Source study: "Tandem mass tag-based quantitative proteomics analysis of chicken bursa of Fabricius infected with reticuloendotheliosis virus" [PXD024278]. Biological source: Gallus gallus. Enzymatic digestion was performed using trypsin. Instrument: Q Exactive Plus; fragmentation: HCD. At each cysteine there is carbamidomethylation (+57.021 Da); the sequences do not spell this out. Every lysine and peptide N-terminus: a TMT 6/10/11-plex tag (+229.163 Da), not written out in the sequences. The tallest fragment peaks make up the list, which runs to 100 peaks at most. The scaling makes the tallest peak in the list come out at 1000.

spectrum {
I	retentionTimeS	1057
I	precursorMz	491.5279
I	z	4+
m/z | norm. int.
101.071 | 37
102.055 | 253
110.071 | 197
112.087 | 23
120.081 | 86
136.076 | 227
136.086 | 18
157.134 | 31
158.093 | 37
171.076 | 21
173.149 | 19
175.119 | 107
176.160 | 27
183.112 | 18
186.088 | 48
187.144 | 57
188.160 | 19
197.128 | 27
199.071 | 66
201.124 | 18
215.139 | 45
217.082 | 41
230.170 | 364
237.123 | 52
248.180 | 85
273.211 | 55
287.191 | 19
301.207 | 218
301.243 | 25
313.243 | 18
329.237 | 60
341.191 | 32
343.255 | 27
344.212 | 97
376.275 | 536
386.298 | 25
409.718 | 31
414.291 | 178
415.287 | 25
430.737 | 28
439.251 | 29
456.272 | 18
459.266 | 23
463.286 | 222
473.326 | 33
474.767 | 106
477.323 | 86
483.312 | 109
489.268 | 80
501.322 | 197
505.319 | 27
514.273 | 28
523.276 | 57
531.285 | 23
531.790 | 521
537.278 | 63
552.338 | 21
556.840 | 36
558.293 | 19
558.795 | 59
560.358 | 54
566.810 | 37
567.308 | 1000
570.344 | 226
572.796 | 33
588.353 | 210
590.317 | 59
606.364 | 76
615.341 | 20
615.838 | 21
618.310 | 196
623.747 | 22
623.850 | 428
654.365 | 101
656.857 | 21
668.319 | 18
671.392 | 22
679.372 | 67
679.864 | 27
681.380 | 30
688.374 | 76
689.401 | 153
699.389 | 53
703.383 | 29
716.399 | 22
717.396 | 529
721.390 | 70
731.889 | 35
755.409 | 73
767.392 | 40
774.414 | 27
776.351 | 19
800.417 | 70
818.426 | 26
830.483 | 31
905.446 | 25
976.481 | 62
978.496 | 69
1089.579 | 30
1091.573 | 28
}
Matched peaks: 102.055 -> Imm-E, 112.087 -> Imm-R-17, 158.093 -> internal AN-28, 183.112 -> internal LS-18, 186.088 -> internal AN, 199.071 -> internal SE-18, 201.124 -> internal LS, 217.082 -> internal SE, 230.170 -> cleaved tag, 273.211 -> a1, 301.207 -> b1, 376.275 -> y1, 386.298 -> a2, 414.291 -> b2, 430.737 -> y5-17^2, 439.251 -> y5^2, 473.326 -> a3, 474.767 -> y6^2, 477.323 -> y2, 483.312 -> b3-18, 501.322 -> b3, 523.276 -> y7-17^2, 531.790 -> y7^2, 558.795 -> y8-17^2, 560.358 -> a4, 567.308 -> y8^2, 570.344 -> b4-18, 588.353 -> b4, 606.364 -> y3, 615.341 -> y9-17^2, 615.838 -> y9-17^2 13C, 623.850 -> y9^2, 679.372 -> b11^2, 679.864 -> y10-17^2, 688.374 -> y10^2, 689.401 -> a5, 699.389 -> b5-18, 703.383 -> y4-18, 717.396 -> b5, 721.390 -> y4, 731.889 -> y11^2, 830.483 -> b6
Call: ALSSELANARDETK (99%)
Modified residues: only the fixed ones
Formula: C77[13C]8H145N21[15N]2O29
Error: +1.9 ppm
Bonds covered: 13 of 13
Source protein: Moesin (MSN, A0A1D5NYK7)
Position in protein: 527-540
Precursor neutral mass: 1962.082 Da
Order not shown by the fragments: none